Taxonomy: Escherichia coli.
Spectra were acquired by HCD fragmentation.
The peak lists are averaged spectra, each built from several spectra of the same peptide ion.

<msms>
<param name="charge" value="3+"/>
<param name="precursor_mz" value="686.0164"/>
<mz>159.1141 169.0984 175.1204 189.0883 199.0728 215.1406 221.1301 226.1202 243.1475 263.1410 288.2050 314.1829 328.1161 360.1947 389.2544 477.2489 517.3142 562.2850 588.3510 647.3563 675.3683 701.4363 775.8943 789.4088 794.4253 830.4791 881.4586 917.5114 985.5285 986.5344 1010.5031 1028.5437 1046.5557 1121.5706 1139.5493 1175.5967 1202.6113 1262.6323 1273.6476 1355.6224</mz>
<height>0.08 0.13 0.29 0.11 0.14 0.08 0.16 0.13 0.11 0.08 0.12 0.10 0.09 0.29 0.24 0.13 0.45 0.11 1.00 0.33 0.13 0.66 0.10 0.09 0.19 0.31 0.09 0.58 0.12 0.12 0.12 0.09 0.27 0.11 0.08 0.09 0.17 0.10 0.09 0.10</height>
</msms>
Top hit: NKAYGLFSEESELAQTLR (confidence 99%)
Modified residues: none; Monoisotopic mass: 2055.0273 Da; Intensity explained: 73%; Bonds covered: 15 of 17; From protein: Nucleoid-associated protein YejK (yejK, P33920); Location: 51-68; Organism: Escherichia coli
Fragment assignments:
y1 175.12
int TL 215.14
b2-NH3 226.12
b2 243.15
y2 288.21
b3 314.18
y3 389.25
b4 477.25
y4 517.31
y5 588.35
b6 647.36
y6 701.44
b7 794.43
y7 830.48
b8 881.46
y8 917.51
b9 1010.50
y9-H2O 1028.54
y9 1046.56
b10 1139.55
y10 1175.60
y11 1262.63
b12 1355.62